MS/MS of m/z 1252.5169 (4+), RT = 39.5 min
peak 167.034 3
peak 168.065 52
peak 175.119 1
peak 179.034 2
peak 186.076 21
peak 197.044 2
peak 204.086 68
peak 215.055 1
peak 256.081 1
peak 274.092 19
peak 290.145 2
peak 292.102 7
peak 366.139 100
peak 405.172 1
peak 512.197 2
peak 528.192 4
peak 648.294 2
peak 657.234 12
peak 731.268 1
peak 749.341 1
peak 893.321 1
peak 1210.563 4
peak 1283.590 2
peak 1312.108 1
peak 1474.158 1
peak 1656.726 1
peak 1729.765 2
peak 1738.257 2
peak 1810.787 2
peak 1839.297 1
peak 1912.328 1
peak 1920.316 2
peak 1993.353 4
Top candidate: SLGSGGSVSQLFSN[Glycan:HexNAc6Hex7Fuc1NeuAc1]FTGSVDDR
P(correct): 90%
Modifications: an N-glycan of composition HexNAc6Hex7Fuc1NeuAc1 on N14
Theoretical neutral mass: 5006.0339 Da
Share of listed intensity explained: 92%
Backbone bonds with an ion: 5 of 21
Observed mass: 5006.038 Da
Stretches of unproven order: S1-F15, G17-V19
Explained peaks:
  366.139 HexHexNAc oxonium
  204.086 HexNAc oxonium
  168.065 HexNAc-2H2O oxonium
  186.076 HexNAc-H2O oxonium
  274.092 NeuAc-H2O oxonium
  657.234 HexHexNAcNeuAc oxonium
  292.102 NeuAc oxonium
  1210.563 Y1++
  528.192 Hex2HexNAc oxonium
  512.197 HexHexNAcFuc oxonium
  1283.590 Y1+Fuc++
  290.145 y2
  648.294 y6
  175.119 y1
  749.341 y7
  405.172 y3
  1312.108 Y2++
  1474.158 Y4++

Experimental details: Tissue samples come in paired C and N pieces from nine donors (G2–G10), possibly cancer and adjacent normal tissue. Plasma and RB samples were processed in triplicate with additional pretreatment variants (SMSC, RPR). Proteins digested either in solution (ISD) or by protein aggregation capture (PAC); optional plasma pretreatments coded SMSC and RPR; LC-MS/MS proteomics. Digestion enzyme: trypsin. The spectra were recorded with HCD fragmentation.